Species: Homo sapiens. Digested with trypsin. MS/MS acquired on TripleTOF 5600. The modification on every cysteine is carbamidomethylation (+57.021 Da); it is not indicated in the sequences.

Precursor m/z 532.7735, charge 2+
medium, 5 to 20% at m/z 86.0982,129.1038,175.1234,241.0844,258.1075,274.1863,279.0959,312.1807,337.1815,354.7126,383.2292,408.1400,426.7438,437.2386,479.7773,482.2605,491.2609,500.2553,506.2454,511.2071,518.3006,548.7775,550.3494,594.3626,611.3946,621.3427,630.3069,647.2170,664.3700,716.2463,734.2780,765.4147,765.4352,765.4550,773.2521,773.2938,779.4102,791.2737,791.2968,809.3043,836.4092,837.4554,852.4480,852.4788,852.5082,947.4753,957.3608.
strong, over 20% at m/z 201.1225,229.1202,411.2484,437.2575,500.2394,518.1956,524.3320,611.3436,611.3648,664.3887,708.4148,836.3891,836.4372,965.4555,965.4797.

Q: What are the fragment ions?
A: 175.1234 = y1 +R, 274.1863 = y2 +V, 437.2575 = y3 +Y, 550.3494 = y4 +I, 664.3700 = y5 +N, 779.4102 = y6 +D, 836.4372 = y7 +G, 965.4797 = y8 +E, 229.1202 = b2 +VE, 947.4753 = y8-H2O, 201.1225 = a2, 86.0982 = L/I immonium

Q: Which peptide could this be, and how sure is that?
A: VEGDNIYVR
Chance of being right: 99%
Not ruled out: none close

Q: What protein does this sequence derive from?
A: Band 4.1-like protein 2 (EPB41L2, O43491), residues 617 to 625.